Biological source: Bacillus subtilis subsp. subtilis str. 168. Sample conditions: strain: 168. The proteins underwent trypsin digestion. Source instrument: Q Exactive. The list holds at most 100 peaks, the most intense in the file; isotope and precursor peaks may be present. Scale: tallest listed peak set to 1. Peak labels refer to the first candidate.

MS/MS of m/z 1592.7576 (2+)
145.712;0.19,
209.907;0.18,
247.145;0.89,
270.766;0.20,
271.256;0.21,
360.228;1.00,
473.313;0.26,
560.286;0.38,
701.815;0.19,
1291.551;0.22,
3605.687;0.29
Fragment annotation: -
First choice: no peptide assigned
Neutral mass: 3183.501 Da